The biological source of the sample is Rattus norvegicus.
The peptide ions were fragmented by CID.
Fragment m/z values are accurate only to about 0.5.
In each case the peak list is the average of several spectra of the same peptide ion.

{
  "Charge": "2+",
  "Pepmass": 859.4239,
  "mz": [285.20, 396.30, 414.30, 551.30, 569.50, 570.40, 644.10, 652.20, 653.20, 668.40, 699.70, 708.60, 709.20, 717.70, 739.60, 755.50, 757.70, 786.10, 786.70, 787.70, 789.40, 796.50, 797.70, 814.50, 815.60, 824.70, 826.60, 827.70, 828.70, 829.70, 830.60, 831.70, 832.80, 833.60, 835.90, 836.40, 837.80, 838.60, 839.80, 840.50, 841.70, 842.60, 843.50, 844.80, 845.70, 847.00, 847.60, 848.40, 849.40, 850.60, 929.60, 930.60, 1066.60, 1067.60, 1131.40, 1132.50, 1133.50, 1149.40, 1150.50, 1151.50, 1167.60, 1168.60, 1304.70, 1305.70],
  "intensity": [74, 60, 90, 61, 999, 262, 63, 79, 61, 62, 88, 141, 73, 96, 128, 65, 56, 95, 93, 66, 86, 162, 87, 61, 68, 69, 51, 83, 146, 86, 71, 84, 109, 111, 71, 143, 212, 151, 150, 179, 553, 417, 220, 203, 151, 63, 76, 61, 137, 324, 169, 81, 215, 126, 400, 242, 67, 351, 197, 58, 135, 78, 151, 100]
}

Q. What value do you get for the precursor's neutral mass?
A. By the relation M = (m/z − 1.00728) × 2, M is 1716.833 Da.

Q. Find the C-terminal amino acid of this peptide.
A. Residue: arginine (R).

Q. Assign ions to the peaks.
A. 569.50 [y5] | 1131.40 [b10-H2O] | 1149.40 [b10] | 850.60 [precursor-H2O^2+] | 570.40 [y5 M+1] | 1132.50 [b10-H2O M+1] | 1066.60 [y10] | 1150.50 [b10 M+1] | 929.60 [y9] | 1304.70 [y12] | 1167.60 [y11] | 1067.60 [y10 M+1] | 1305.70 [y12 M+1] | 717.70 [y13^2+] | 786.10 [y14^2+] | 414.30 [b3] | 789.40 [b6] | 930.60 [y9 M+1] | 652.20 [b5] | 1168.60 [y11 M+1] | 285.20 [b2] | 755.50 [y7] | 668.40 [y6] | 396.30 [b3-H2O]

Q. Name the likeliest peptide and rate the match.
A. FHEHTHSSSVPPSLR [confident, 99%]

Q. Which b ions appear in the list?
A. b2, b3, b5, b6 and b10.

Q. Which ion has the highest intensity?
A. The signal at m/z 569.50 is annotated y5: the last 5 residues (PPSLR), charge 1+.

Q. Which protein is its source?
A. Peroxisomal acyl-coenzyme A oxidase 3 (Acox3, Q63448), residues 571 to 585.

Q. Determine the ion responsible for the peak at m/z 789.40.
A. Ion: b6. m/z: 789.40. Corresponds to the first 6 residues (FHEHTH), charge 1+.